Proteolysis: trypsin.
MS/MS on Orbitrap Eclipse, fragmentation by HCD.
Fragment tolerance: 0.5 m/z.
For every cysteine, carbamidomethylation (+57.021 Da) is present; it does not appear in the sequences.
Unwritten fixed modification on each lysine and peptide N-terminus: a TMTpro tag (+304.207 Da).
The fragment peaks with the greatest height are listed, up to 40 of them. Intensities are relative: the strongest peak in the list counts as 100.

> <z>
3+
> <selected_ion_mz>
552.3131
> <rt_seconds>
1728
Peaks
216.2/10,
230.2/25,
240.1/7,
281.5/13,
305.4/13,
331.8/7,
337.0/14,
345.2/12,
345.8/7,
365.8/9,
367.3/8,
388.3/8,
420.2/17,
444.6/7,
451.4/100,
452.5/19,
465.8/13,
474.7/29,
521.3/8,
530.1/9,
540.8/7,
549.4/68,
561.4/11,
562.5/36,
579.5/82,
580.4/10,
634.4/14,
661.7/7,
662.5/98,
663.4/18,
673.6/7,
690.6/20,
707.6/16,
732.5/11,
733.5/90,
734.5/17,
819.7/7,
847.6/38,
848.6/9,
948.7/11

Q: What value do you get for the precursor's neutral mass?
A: Take the m/z, subtract 1.00728, multiply what remains by 3, and you get 1653.917 Da.

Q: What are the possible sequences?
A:
* DELANTQQK (almost certain, 99%)

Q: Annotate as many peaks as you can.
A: 451.4 y1; 662.5 b3; 733.5 b4; 579.5 y2; 549.4 b2; 847.6 b5; 562.5 y2-NH3; 474.7 b6²⁺; 690.6 y3-NH3; 452.5 y1+i; 663.4 b3+i; 734.5 b4+i; 420.2 b1; 707.6 y3; 634.4 a3; 561.4 y2-H2O; 948.7 b6; 580.4 y2+i; 848.6 b5+i; 521.3 a2; 367.3 b4²⁺; 331.8 b3²⁺

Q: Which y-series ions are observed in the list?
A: y1, y2 and y3.

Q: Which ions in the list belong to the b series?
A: b1, b2, b3, b4, b5 and b6.